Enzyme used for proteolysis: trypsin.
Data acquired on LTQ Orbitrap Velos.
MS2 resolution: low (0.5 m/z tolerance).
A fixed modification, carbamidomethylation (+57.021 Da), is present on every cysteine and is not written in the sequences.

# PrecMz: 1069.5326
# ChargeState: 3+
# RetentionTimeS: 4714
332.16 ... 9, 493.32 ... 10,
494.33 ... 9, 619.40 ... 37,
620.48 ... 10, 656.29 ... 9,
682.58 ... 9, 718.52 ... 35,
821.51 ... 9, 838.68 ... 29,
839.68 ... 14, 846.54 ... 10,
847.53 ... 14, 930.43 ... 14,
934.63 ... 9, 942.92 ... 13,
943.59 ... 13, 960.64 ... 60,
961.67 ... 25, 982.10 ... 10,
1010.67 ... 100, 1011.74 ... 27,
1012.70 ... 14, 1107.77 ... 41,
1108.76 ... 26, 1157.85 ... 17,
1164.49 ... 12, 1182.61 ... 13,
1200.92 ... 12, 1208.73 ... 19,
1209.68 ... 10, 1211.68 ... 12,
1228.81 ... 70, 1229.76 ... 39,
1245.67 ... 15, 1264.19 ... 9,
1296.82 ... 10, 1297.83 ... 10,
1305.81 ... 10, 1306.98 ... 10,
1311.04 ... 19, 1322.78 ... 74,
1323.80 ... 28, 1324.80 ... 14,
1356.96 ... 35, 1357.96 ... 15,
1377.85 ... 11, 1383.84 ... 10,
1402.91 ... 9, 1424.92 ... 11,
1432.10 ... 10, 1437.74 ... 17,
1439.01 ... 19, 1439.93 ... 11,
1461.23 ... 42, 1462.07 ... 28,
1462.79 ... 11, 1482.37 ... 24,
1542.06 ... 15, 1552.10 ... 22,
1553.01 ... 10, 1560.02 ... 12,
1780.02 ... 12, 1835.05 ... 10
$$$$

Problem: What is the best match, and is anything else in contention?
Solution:
* NIVEILRGDFAKANNNDNTFNQVSEDLR	0.99

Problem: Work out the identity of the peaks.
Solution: {"y5": 619.40, "y5 13C": 620.48, "b6": 682.58, "y6": 718.52, "b7": 838.68, "b7 13C": 839.68, "y7": 846.54, "y8": 960.64, "y8 13C": 961.67, "b9": 1010.67, "b9 13C": 1011.74, "y9": 1107.77, "y9 13C": 1108.76, "b10": 1157.85, "y10": 1208.73, "y10 13C": 1209.68, "b11-NH3": 1211.68, "b11": 1228.81, "b11 13C": 1229.76, "y11-NH3": 1305.81, "y11-NH3 13C": 1306.98, "y11": 1322.78, "y11 13C": 1323.80, "b12": 1356.96, "b12 13C": 1357.96, "b25 2+": 1402.91, "y12": 1437.74, "b14": 1542.06, "y15": 1780.02}

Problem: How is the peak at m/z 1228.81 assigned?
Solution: The peak at m/z 1228.81 is b11: the first 11 residues (NIVEILRGDFA), charge 1+.

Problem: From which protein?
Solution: Fibrinogen alpha chain (JEQ12_007053, A0A835ZZ97), residues 137 to 164; number of other genes with the same peptide: 1.

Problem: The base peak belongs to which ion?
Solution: m/z 1010.67 = b9; the first 9 residues (NIVEILRGD), charge 1+.

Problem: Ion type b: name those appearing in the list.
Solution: b6, b7, b9, b10, b11, b12, b14 and b25.